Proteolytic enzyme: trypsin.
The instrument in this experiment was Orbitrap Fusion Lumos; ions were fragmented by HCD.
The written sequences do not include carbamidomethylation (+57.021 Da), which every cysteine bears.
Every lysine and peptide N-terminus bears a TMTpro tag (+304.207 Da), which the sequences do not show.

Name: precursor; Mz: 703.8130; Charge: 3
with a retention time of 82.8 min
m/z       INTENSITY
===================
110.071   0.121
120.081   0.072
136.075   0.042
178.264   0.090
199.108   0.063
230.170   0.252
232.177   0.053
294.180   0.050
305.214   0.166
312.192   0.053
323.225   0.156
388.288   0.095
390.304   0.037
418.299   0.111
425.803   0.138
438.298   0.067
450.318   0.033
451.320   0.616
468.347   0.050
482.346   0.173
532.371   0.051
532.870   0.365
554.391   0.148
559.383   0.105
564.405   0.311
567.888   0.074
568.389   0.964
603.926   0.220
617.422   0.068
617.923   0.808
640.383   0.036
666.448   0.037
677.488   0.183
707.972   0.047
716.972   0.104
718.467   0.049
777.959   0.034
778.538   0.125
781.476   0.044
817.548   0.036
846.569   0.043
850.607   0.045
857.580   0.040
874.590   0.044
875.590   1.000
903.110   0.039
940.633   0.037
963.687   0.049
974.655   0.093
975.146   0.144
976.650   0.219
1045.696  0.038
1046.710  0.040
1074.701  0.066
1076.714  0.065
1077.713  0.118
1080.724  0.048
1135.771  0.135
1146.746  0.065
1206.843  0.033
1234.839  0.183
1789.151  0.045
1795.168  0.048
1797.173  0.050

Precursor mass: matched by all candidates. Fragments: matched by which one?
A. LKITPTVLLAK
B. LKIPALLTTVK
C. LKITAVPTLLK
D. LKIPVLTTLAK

Answer: C
How many b and y ions does each candidate match? 10 for A, 8 for B, 22 for C and 8 for D.

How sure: confident, 99%
Annotated peaks:
y1: 451.320
y2: 564.405
y3: 677.488
y4: 778.538
y5: 875.590
y5 2+: 438.298
y6: 974.655
y7: 1045.696
y8: 1146.746
y10 2+: 846.569
b1: 418.299
b2: 850.607
b2 2+: 425.803
b3: 963.687
b3 2+: 482.346
b4 2+: 532.870
b5: 1135.771
b5 2+: 568.389
b6: 1234.839
b6 2+: 617.923
b7 2+: 666.448
b8 2+: 716.972
y5-H2O: 857.580
b5-H2O 2+: 559.383
b8-H2O 2+: 707.972
a1: 390.304
a6: 1206.843
internal-PT: 199.108
internal-PTL-H2O: 294.180
internal-PTL: 312.192
tag ion: 305.214